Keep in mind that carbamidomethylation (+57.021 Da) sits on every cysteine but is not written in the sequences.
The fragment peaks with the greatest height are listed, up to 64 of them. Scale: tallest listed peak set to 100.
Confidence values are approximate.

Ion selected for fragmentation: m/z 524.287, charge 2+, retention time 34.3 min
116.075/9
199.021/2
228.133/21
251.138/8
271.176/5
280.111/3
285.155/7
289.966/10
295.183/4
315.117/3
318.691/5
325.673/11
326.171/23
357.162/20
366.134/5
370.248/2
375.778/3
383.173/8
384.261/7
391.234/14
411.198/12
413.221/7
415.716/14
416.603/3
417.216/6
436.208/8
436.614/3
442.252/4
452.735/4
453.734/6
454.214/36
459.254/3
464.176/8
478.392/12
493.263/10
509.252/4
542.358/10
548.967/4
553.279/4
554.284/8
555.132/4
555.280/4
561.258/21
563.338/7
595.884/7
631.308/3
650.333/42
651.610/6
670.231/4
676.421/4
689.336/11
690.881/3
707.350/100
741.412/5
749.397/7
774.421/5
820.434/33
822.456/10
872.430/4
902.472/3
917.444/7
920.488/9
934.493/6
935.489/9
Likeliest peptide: LNIGPVCFK
Chance of being right: 99%
Alternative assignments: none
Modifications: only the fixed ones
Elemental formula: C48H78N12O12S
Calculated mass: 1046.5583 Da
Explained intensity: 44%
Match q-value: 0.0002
Precursor neutral mass: 1046.559 Da
Order not shown by the fragments: C7-K9
Fragment annotation:
  454.214 y3
  553.279 y4
  650.333 y5
  325.673 y5²⁺
  707.350 y6
  820.434 y7
  934.493 y8
  228.133 b2
  917.444 y8-NH3
  285.155 int(NIG)
  357.162 int(PVC)

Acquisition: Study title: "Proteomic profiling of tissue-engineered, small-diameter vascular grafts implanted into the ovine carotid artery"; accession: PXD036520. The biological source of the sample is Ovis aries. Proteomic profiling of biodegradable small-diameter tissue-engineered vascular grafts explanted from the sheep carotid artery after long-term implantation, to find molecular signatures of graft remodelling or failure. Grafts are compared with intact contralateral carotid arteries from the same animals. Digest: trypsin. Acquisition instrument: timsTOF Pro.